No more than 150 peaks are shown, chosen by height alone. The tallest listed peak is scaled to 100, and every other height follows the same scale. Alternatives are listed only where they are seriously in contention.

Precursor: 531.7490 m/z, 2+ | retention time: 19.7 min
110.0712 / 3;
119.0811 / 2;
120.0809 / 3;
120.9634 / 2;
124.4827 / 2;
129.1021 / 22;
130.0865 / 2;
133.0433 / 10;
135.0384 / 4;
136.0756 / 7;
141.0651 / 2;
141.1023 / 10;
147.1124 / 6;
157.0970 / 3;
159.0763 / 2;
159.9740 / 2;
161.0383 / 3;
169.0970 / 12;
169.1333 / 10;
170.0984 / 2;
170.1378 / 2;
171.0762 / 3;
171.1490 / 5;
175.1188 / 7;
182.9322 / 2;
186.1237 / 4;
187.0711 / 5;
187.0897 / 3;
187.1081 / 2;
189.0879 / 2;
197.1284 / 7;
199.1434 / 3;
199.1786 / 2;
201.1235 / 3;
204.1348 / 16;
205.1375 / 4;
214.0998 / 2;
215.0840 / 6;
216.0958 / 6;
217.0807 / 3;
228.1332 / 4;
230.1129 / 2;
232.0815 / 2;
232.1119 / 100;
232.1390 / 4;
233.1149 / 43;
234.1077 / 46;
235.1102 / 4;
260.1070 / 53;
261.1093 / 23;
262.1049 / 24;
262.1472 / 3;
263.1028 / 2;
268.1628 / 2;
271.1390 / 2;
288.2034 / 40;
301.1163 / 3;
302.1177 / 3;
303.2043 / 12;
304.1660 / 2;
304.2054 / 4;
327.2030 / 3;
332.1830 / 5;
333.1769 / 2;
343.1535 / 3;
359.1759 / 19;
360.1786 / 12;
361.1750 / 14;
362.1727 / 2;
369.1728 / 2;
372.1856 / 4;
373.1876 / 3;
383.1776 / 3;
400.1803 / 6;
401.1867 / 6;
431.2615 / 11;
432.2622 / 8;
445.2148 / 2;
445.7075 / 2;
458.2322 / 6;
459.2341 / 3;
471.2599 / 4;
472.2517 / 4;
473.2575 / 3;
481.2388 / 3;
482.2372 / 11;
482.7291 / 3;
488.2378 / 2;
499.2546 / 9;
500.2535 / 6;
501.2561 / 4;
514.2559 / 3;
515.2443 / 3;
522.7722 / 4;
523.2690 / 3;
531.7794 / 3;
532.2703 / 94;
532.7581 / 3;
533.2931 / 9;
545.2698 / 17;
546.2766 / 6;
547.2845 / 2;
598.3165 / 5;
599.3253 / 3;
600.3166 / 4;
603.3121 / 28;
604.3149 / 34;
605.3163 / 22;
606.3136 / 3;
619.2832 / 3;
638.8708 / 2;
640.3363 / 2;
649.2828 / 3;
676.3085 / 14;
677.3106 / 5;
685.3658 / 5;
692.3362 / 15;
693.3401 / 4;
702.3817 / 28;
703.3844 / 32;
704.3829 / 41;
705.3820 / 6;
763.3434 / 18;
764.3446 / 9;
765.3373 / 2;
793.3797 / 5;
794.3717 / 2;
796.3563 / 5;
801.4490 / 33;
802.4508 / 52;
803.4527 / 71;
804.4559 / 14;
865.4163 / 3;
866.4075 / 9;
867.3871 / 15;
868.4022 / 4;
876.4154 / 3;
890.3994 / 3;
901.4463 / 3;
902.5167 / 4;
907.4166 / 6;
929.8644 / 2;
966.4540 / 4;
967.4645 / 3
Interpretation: ADLSGMSPER, 90%
Modified residues: none
Formula: C42H71N13O17S
Precursor error: +2.2 ppm
Matched intensity: 5%
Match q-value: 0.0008
Protein: Leukocyte elastase inhibitor (Serpinb9, O08797)
Position in protein: 298-307
Order not fixed by the main ion series: A1-D2, S7-P8
Peaks accounted for: y1 175.12, y2 304.17, y4 488.24, y5 619.28, y6 676.31, y7 763.34, y8 876.42, b2 187.07, b4-H2O 369.17, a2 159.08, y6 isotope 677.31, y7 isotope 764.34
Probably mixed in: C(cam)VVVGDGAVGK (2+, m/z 530.78): y1 147.11, y2 204.13, b2 260.11, y3 303.20, b3 359.18, y5 431.26, y7 603.31, y8 702.38, y9 801.45

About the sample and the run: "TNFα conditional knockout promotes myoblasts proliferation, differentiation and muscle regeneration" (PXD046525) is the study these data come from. organism=Mus musculus. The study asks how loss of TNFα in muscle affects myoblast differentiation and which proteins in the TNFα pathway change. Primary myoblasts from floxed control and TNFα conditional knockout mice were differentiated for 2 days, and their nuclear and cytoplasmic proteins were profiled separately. Sample conditions: material: primary myoblasts; genotype: floxed control (Tnf flox); time: 2 days differentiation; extract: cytoplasmic protein fraction. Proteolysis: trypsin. The peptide ions were fragmented by HCD; the mass spectrometer was Orbitrap Exploris 480.